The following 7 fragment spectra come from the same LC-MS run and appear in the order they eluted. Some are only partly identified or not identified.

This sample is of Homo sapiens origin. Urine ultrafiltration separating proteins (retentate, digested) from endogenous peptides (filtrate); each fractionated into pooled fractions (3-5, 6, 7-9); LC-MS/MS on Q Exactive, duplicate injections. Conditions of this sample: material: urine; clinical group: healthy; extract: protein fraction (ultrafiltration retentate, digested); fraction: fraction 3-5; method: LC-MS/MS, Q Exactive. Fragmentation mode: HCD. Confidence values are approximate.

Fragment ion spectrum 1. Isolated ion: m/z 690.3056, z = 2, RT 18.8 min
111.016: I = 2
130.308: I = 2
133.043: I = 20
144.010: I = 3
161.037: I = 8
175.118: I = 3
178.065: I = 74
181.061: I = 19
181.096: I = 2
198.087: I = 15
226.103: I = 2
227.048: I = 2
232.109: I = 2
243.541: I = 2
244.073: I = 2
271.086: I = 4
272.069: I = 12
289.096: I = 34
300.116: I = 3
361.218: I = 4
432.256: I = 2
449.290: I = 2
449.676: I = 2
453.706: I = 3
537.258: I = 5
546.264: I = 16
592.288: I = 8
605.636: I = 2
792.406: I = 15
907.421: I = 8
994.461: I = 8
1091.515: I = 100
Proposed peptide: C[Carbamidomethyl]QPSDTVC[Carbamidomethyl]ASVR, 99%
Monoisotopic mass: 1378.5969 Da
Species: Homo sapiens
Residues the ladder does not order: C1-Q2, T6-V7, S10-V11
Fragment assignments:
111.016: I = 2 [?]
130.308: I = 2 [?]
133.043: I = 20 [a1]
144.010: I = 3 [?]
161.037: I = 8 [?]
175.118: I = 3 [y1]
178.065: I = 74 [?]
181.061: I = 19 [?]
181.096: I = 2 [?]
198.087: I = 15 [?]
226.103: I = 2 [?]
227.048: I = 2 [?]
232.109: I = 2 [?]
243.541: I = 2 [?]
244.073: I = 2 [?]
271.086: I = 4 [b2-H2O]
272.069: I = 12 [b2-NH3]
289.096: I = 34 [b2]
300.116: I = 3 [PSD internal]
361.218: I = 4 [y3]
432.256: I = 2 [y4]
449.290: I = 2 [?]
449.676: I = 2 [?]
453.706: I = 3 [?]
537.258: I = 5 [y10-H2O++]
546.264: I = 16 [y10++]
592.288: I = 8 [y5]
605.636: I = 2 [?]
792.406: I = 15 [y7]
907.421: I = 8 [y8]
994.461: I = 8 [y9]
1091.515: I = 100 [y10]

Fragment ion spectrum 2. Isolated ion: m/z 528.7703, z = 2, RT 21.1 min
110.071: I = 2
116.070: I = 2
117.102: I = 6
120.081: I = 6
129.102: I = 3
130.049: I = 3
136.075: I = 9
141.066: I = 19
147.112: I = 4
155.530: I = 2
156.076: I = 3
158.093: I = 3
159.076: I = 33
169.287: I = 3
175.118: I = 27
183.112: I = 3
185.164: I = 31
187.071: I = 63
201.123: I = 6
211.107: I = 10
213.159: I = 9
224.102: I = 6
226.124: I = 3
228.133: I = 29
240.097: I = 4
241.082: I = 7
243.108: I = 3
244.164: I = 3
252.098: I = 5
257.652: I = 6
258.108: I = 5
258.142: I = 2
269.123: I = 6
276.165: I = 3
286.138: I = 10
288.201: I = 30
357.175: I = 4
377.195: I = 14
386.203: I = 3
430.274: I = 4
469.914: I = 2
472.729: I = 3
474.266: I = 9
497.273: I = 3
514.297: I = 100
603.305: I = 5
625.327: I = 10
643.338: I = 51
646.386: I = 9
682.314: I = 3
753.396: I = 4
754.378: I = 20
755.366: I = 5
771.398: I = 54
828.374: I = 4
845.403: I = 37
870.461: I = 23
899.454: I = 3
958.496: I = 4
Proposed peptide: SVVQ[Deamidated]QHTEK, 25% / SVVQQ[Deamidated]HTEK, 20%
The fragments leave the site open.
Fragment assignments (top candidate):
110.071: I = 2 [immonium H]
116.070: I = 2 [?]
117.102: I = 6 [?]
120.081: I = 6 [?]
129.102: I = 3 [y1-H2O]
130.049: I = 3 [?]
136.075: I = 9 [?]
141.066: I = 19 [?]
147.112: I = 4 [y1]
155.530: I = 2 [?]
156.076: I = 3 [?]
158.093: I = 3 [?]
159.076: I = 33 [?]
169.287: I = 3 [?]
175.118: I = 27 [?]
183.112: I = 3 [?]
185.164: I = 31 [?]
187.071: I = 63 [?]
201.123: I = 6 [?]
211.107: I = 10 [?]
213.159: I = 9 [?]
224.102: I = 6 [?]
226.124: I = 3 [?]
228.133: I = 29 [?]
240.097: I = 4 [?]
241.082: I = 7 [?]
243.108: I = 3 [?]
244.164: I = 3 [?]
252.098: I = 5 [?]
257.652: I = 6 [?]
258.108: I = 5 [?]
258.142: I = 2 [y2-H2O]
269.123: I = 6 [?]
276.165: I = 3 [?]
286.138: I = 10 [?]
288.201: I = 30 [?]
357.175: I = 4 [?]
377.195: I = 14 [?]
386.203: I = 3 [?]
430.274: I = 4 [?]
469.914: I = 2 [?]
472.729: I = 3 [?]
474.266: I = 9 [?]
497.273: I = 3 [?]
514.297: I = 100 [?]
603.305: I = 5 [?]
625.327: I = 10 [?]
643.338: I = 51 [?]
646.386: I = 9 [?]
682.314: I = 3 [?]
753.396: I = 4 [?]
754.378: I = 20 [?]
755.366: I = 5 [?]
771.398: I = 54 [?]
828.374: I = 4 [?]
845.403: I = 37 [?]
870.461: I = 23 [?]
899.454: I = 3 [?]
958.496: I = 4 [?]

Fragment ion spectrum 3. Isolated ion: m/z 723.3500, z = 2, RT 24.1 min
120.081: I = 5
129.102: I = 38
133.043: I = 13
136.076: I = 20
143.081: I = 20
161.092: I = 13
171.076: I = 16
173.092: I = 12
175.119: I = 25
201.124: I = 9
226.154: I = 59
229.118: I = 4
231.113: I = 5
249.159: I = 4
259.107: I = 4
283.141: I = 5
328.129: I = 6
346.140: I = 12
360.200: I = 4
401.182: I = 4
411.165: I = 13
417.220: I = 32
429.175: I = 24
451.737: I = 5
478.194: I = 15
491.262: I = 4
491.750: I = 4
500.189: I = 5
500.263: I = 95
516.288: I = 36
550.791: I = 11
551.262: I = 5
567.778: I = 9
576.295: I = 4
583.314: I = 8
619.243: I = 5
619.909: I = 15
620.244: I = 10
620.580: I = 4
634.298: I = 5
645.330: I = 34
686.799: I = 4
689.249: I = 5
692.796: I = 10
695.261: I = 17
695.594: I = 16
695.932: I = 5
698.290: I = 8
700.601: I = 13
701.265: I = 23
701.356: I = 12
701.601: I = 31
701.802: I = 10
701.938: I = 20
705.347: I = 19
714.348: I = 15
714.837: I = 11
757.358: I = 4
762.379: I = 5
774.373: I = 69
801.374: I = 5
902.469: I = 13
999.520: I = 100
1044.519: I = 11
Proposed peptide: [Gln->pyro-Glu]-QFSTPKEEVGANR, 90%
Monoisotopic mass: 1444.6947 Da
Species: Homo sapiens
Residues the ladder does not order: Q1-F2, A11-N12
Fragment assignments:
120.081: I = 5 [immonium F]
129.102: I = 38 [?]
133.043: I = 13 [?]
136.076: I = 20 [?]
143.081: I = 20 [?]
161.092: I = 13 [?]
171.076: I = 16 [?]
173.092: I = 12 [?]
175.119: I = 25 [y1]
201.124: I = 9 [EV-CO internal]
226.154: I = 59 [PK internal]
229.118: I = 4 [EV internal]
231.113: I = 5 [a2]
249.159: I = 4 [?]
259.107: I = 4 [b2]
283.141: I = 5 [?]
328.129: I = 6 [b3-H2O]
346.140: I = 12 [b3]
360.200: I = 4 [y3]
401.182: I = 4 [?]
411.165: I = 13 [?]
417.220: I = 32 [y4]
429.175: I = 24 [b4-H2O]
451.737: I = 5 [y8++]
478.194: I = 15 [?]
491.262: I = 4 [y9-H2O++]
491.750: I = 4 [y9-NH3++]
500.189: I = 5 [?]
500.263: I = 95 [y9++]
516.288: I = 36 [y5]
550.791: I = 11 [y10++]
551.262: I = 5 [?]
567.778: I = 9 [?]
576.295: I = 4 [?]
583.314: I = 8 [?]
619.243: I = 5 [?]
619.909: I = 15 [?]
620.244: I = 10 [?]
620.580: I = 4 [?]
634.298: I = 5 [?]
645.330: I = 34 [y6]
686.799: I = 4 [?]
689.249: I = 5 [?]
692.796: I = 10 [?]
695.261: I = 17 [?]
695.594: I = 16 [?]
695.932: I = 5 [?]
698.290: I = 8 [?]
700.601: I = 13 [?]
701.265: I = 23 [?]
701.356: I = 12 [?]
701.601: I = 31 [?]
701.802: I = 10 [?]
701.938: I = 20 [?]
705.347: I = 19 [?]
714.348: I = 15 [p-H2O++]
714.837: I = 11 [p-NH3++]
757.358: I = 4 [?]
762.379: I = 5 [?]
774.373: I = 69 [y7]
801.374: I = 5 [b7]
902.469: I = 13 [y8]
999.520: I = 100 [y9]
1044.519: I = 11 [?]

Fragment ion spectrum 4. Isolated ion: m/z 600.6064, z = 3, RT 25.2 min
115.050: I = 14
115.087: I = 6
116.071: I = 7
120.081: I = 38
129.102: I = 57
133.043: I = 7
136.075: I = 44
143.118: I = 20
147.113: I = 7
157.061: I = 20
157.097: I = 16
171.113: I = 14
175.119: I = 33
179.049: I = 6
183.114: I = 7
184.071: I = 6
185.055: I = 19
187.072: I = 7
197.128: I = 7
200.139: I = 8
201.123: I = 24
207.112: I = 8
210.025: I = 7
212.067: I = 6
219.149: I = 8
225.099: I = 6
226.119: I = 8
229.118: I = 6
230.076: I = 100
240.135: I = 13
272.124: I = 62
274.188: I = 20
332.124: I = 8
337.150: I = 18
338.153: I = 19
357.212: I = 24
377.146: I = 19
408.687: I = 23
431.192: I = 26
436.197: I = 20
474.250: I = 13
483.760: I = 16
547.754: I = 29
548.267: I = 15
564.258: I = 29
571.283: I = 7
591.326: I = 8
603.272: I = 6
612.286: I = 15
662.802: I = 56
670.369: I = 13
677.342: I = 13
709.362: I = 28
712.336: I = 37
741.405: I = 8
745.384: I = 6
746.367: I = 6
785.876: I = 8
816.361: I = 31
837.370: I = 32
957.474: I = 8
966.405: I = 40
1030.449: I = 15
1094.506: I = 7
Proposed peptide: NN[Deamidated]FVTEKEC[Carbamidomethyl]LQTC[Carbamidomethyl]R, 60% / N[Deamidated]NFVTEKEC[Carbamidomethyl]LQTC[Carbamidomethyl]R, 40%
The fragments leave the site open.
Species: Homo sapiens
Fragment assignments (top candidate):
115.050: I = 14 [?]
115.087: I = 6 [?]
116.071: I = 7 [?]
120.081: I = 38 [immonium F]
129.102: I = 57 [?]
133.043: I = 7 [immonium C(cam)]
136.075: I = 44 [?]
143.118: I = 20 [?]
147.113: I = 7 [?]
157.061: I = 20 [?]
157.097: I = 16 [?]
171.113: I = 14 [?]
175.119: I = 33 [y1]
179.049: I = 6 [?]
183.114: I = 7 [VT-H2O internal]
184.071: I = 6 [?]
185.055: I = 19 [?]
187.072: I = 7 [?]
197.128: I = 7 [?]
200.139: I = 8 [?]
201.123: I = 24 [VT internal]
207.112: I = 8 [?]
210.025: I = 7 [?]
212.067: I = 6 [b2-H2O]
219.149: I = 8 [?]
225.099: I = 6 [?]
226.119: I = 8 [?]
229.118: I = 6 [?]
230.076: I = 100 [b2]
240.135: I = 13 [?]
272.124: I = 62 [?]
274.188: I = 20 [?]
332.124: I = 8 [?]
337.150: I = 18 [?]
338.153: I = 19 [?]
357.212: I = 24 [?]
377.146: I = 19 [b3]
408.687: I = 23 [?]
431.192: I = 26 [?]
436.197: I = 20 [y3]
474.250: I = 13 [?]
483.760: I = 16 [?]
547.754: I = 29 [y8++]
548.267: I = 15 [?]
564.258: I = 29 [y4]
571.283: I = 7 [?]
591.326: I = 8 [?]
603.272: I = 6 [y9-H2O++]
612.286: I = 15 [y9++]
662.802: I = 56 [y10++]
670.369: I = 13 [?]
677.342: I = 13 [y5]
709.362: I = 28 [?]
712.336: I = 37 [y11++]
741.405: I = 8 [?]
745.384: I = 6 [?]
746.367: I = 6 [?]
785.876: I = 8 [y12++]
816.361: I = 31 [?]
837.370: I = 32 [y6]
957.474: I = 8 [?]
966.405: I = 40 [y7]
1030.449: I = 15 [?]
1094.506: I = 7 [y8]

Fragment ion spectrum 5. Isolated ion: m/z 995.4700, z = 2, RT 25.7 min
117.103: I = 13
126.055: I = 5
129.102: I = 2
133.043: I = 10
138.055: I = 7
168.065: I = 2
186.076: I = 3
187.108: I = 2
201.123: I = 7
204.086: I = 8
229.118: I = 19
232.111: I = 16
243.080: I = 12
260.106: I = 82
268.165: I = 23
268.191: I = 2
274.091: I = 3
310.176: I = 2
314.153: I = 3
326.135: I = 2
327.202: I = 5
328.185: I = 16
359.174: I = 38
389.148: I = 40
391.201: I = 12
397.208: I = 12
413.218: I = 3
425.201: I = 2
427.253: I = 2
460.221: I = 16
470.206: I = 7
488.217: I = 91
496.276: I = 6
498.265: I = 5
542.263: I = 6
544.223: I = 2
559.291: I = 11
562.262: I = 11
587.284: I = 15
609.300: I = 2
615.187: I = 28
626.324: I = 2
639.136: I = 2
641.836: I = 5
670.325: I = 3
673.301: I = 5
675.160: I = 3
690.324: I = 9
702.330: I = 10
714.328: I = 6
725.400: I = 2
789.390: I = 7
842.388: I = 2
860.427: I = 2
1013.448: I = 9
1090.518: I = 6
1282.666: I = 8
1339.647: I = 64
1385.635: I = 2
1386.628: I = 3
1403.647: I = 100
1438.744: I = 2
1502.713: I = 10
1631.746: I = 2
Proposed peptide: VC[Carbamidomethyl]VEVPSETEAVQGNPM[Oxidation]K, 99%
Monoisotopic mass: 1988.9183 Da
Species: Homo sapiens
Residues the ladder does not order: V1-C2, P6-E8, T9-E10, G14-N15, P16-K18
Fragment assignments:
117.103: I = 13 [?]
126.055: I = 5 [?]
129.102: I = 2 [y1-H2O]
133.043: I = 10 [immonium C(cam)]
138.055: I = 7 [?]
168.065: I = 2 [?]
186.076: I = 3 [?]
187.108: I = 2 [?]
201.123: I = 7 [VE-CO internal]
204.086: I = 8 [?]
229.118: I = 19 [VE internal]
232.111: I = 16 [a2]
243.080: I = 12 [?]
260.106: I = 82 [b2]
268.165: I = 23 [?]
268.191: I = 2 [?]
274.091: I = 3 [?]
310.176: I = 2 [VEV-H2O internal]
314.153: I = 3 [?]
326.135: I = 2 [?]
327.202: I = 5 [y3-CH4SO]
328.185: I = 16 [VEV internal]
359.174: I = 38 [b3]
389.148: I = 40 [C[Carbamidomethyl]VE internal]
391.201: I = 12 [y3]
397.208: I = 12 [?]
413.218: I = 3 [?]
425.201: I = 2 [?]
427.253: I = 2 [?]
460.221: I = 16 [a4]
470.206: I = 7 [b4-H2O]
488.217: I = 91 [b4]
496.276: I = 6 [?]
498.265: I = 5 [y5-CH4SO]
542.263: I = 6 [?]
544.223: I = 2 [PSETE internal]
559.291: I = 11 [a5]
562.262: I = 11 [y5]
587.284: I = 15 [b5]
609.300: I = 2 [?]
615.187: I = 28 [?]
626.324: I = 2 [y6-CH4SO]
639.136: I = 2 [?]
641.836: I = 5 [?]
670.325: I = 3 [y13-CH4SO++]
673.301: I = 5 [y6-NH3]
675.160: I = 3 [?]
690.324: I = 9 [y6]
702.330: I = 10 [y13++]
714.328: I = 6 [?]
725.400: I = 2 [?]
789.390: I = 7 [y7]
842.388: I = 2 [?]
860.427: I = 2 [y8]
1013.448: I = 9 [?]
1090.518: I = 6 [y10]
1282.666: I = 8 [?]
1339.647: I = 64 [y13-CH4SO]
1385.635: I = 2 [y13-H2O]
1386.628: I = 3 [y13-NH3]
1403.647: I = 100 [y13]
1438.744: I = 2 [?]
1502.713: I = 10 [y14]
1631.746: I = 2 [y15]

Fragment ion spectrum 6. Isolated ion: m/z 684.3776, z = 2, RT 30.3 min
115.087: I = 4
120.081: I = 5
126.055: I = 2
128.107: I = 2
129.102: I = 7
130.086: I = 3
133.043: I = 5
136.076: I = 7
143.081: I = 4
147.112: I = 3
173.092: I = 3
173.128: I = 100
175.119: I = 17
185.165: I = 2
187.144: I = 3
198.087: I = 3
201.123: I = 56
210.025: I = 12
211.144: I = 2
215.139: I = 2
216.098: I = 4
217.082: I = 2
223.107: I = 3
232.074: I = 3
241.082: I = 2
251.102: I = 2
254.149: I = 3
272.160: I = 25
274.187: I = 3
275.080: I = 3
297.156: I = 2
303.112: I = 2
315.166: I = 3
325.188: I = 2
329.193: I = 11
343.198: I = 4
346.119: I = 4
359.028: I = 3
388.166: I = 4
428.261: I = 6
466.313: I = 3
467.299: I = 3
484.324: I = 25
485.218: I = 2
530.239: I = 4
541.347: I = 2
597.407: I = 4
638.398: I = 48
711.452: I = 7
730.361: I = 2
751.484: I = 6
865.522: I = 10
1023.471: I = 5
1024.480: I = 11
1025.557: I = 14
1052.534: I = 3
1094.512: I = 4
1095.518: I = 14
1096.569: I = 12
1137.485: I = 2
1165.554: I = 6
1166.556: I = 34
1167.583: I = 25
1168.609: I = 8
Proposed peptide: TVAAC[Carbamidomethyl]NLPIVRGP, 99%
Monoisotopic mass: 1366.7391 Da
Species: Homo sapiens
Residues the ladder does not order: T1-V2, G12-P13
Fragment assignments:
115.087: I = 4 [AA-CO internal]
120.081: I = 5 [?]
126.055: I = 2 [?]
128.107: I = 2 [?]
129.102: I = 7 [?]
130.086: I = 3 [?]
133.043: I = 5 [immonium C(cam)]
136.076: I = 7 [?]
143.081: I = 4 [AA internal]
147.112: I = 3 [?]
173.092: I = 3 [y2]
173.128: I = 100 [a2]
175.119: I = 17 [?]
185.165: I = 2 [?]
187.144: I = 3 [?]
198.087: I = 3 [?]
201.123: I = 56 [b2]
210.025: I = 12 [?]
211.144: I = 2 [LP internal]
215.139: I = 2 [?]
216.098: I = 4 [?]
217.082: I = 2 [?]
223.107: I = 3 [?]
232.074: I = 3 [AC[Carbamidomethyl] internal]
241.082: I = 2 [?]
251.102: I = 2 [?]
254.149: I = 3 [b3-H2O]
272.160: I = 25 [b3]
274.187: I = 3 [?]
275.080: I = 3 [C[Carbamidomethyl]N internal]
297.156: I = 2 [?]
303.112: I = 2 [AAC[Carbamidomethyl] internal]
315.166: I = 3 [?]
325.188: I = 2 [b4-H2O]
329.193: I = 11 [y3]
343.198: I = 4 [b4]
346.119: I = 4 [AC[Carbamidomethyl]N internal]
359.028: I = 3 [?]
388.166: I = 4 [C[Carbamidomethyl]NL internal]
428.261: I = 6 [y4]
466.313: I = 3 [PIVR internal]
467.299: I = 3 [?]
484.324: I = 25 [?]
485.218: I = 2 [b5-H2O]
530.239: I = 4 [?]
541.347: I = 2 [y5]
597.407: I = 4 [?]
638.398: I = 48 [y6]
711.452: I = 7 [?]
730.361: I = 2 [b7]
751.484: I = 6 [y7]
865.522: I = 10 [y8]
1023.471: I = 5 [?]
1024.480: I = 11 [?]
1025.557: I = 14 [y9]
1052.534: I = 3 [?]
1094.512: I = 4 [?]
1095.518: I = 14 [?]
1096.569: I = 12 [?]
1137.485: I = 2 [?]
1165.554: I = 6 [?]
1166.556: I = 34 [?]
1167.583: I = 25 [?]
1168.609: I = 8 [?]

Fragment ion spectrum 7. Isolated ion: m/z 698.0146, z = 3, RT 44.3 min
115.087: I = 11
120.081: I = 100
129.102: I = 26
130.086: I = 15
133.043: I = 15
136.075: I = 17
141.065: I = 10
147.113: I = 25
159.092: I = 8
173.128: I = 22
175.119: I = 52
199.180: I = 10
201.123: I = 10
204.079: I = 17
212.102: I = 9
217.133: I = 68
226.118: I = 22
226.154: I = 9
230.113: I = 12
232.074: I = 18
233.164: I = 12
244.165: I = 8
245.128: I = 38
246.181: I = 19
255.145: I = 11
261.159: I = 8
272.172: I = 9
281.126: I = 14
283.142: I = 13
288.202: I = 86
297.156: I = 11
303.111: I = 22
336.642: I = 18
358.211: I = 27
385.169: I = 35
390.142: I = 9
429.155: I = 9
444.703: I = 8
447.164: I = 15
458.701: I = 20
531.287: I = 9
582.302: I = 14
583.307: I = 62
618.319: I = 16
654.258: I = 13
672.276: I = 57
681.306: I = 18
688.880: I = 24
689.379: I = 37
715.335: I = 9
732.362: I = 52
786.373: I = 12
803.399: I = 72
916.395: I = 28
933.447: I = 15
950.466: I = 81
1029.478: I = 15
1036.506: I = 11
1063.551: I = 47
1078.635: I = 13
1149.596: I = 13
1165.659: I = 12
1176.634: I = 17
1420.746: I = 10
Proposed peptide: C[Carbamidomethyl]AASGPQPFLLFANSQDIR, 99%
Monoisotopic mass: 2091.0208 Da
Species: Homo sapiens
Residues the ladder does not order: C1-A2, P6-Q7, P8-F9, Q16-D17
Fragment assignments:
115.087: I = 11 [?]
120.081: I = 100 [immonium F]
129.102: I = 26 [?]
130.086: I = 15 [?]
133.043: I = 15 [a1]
136.075: I = 17 [?]
141.065: I = 10 [?]
147.113: I = 25 [?]
159.092: I = 8 [?]
173.128: I = 22 [?]
175.119: I = 52 [y1]
199.180: I = 10 [?]
201.123: I = 10 [?]
204.079: I = 17 [a2]
212.102: I = 9 [AAS-H2O internal]
217.133: I = 68 [PF-CO internal]
226.118: I = 22 [PQ internal]
226.154: I = 9 [?]
230.113: I = 12 [AAS internal]
232.074: I = 18 [b2]
233.164: I = 12 [FL-CO internal]
244.165: I = 8 [?]
245.128: I = 38 [PF internal]
246.181: I = 19 [?]
255.145: I = 11 [?]
261.159: I = 8 [FL internal]
272.172: I = 9 [?]
281.126: I = 14 [?]
283.142: I = 13 [GPQ internal]
288.202: I = 86 [y2]
297.156: I = 11 [?]
303.111: I = 22 [b3]
336.642: I = 18 [?]
358.211: I = 27 [PFL internal]
385.169: I = 35 [?]
390.142: I = 9 [b4]
429.155: I = 9 [b5-H2O]
444.703: I = 8 [?]
447.164: I = 15 [b5]
458.701: I = 20 [?]
531.287: I = 9 [y4]
582.302: I = 14 [?]
583.307: I = 62 [?]
618.319: I = 16 [y5]
654.258: I = 13 [b7-H2O]
672.276: I = 57 [b7]
681.306: I = 18 [?]
688.880: I = 24 [?]
689.379: I = 37 [?]
715.335: I = 9 [y6-NH3]
732.362: I = 52 [y6]
786.373: I = 12 [y7-NH3]
803.399: I = 72 [y7]
916.395: I = 28 [b9]
933.447: I = 15 [y8-NH3]
950.466: I = 81 [y8]
1029.478: I = 15 [b10]
1036.506: I = 11 [?]
1063.551: I = 47 [y9]
1078.635: I = 13 [?]
1149.596: I = 13 [?]
1165.659: I = 12 [?]
1176.634: I = 17 [y10]
1420.746: I = 10 [y12]